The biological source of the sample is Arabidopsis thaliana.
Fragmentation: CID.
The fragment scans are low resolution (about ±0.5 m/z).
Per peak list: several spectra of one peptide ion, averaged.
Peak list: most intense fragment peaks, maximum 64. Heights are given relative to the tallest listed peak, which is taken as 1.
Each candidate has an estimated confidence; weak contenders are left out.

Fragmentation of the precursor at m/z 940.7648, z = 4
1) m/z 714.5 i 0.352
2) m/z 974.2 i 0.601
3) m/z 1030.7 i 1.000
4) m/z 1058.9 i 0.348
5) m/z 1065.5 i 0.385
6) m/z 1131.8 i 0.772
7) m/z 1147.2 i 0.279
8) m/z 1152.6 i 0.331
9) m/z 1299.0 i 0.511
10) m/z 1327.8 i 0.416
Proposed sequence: [iTRAQ8plex]-IVDLATLTGAC[Carbamidomethyl]VIALGTSMAGIYTPSDELAK[iTRAQ8plex]
ID confidence: 0.60
Peak identities: 1327.8 (y9); 1065.5 (y18²⁺); 1030.7 (b7); 1131.8 (b8); 1299.0 (b23²⁺)